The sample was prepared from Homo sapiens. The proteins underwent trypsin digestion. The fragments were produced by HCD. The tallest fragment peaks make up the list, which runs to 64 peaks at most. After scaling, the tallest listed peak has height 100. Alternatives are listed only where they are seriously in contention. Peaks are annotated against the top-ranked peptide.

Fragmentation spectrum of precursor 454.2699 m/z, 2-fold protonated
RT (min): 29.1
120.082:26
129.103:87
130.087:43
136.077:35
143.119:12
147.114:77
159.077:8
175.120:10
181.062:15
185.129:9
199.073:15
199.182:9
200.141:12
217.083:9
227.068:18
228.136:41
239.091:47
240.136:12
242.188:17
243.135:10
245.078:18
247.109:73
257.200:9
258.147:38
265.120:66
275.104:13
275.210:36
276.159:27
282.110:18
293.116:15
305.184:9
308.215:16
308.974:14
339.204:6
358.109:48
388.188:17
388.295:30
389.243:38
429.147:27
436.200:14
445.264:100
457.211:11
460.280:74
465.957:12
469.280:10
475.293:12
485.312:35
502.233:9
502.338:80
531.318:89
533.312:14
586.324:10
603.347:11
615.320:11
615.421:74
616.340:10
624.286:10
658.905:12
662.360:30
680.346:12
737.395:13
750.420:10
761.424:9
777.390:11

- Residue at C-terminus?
  Lysine (K).

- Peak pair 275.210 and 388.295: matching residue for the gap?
  Gap: 113.085 | Match: leucine or isoleucine (L/I) | Residue mass: 113.084

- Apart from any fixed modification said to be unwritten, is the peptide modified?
  No, nothing to report.

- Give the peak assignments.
  - 147.11: y1 +K
- 275.21: y2 +K
- 388.30: y3 +L
- 502.34: y4 +N
- 615.42: y5 +L
- 308.22: y5²⁺
- 293.12: b2 +EY
- 761.42: b6
- 129.10: y1-H2O
- 130.09: y1-NH3
- 257.20: y2-H2O
- 485.31: y4-NH3
- 275.10: b2-H2O
- 388.19: b3-H2O
- 502.23: b4-H2O
- 615.32: b5-H2O
- 265.12: a2
- 445.26: p-H2O²⁺
- 136.08: immonium Y

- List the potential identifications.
  * EYLNLKK	very high

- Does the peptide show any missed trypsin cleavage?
  1, namely after K6.

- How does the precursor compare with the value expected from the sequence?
  A theoretical m/z of 454.2660 puts the error at +8.6 ppm.

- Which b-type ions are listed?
  b2 and b6.

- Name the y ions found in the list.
  y1, y2, y3, y4 and y5.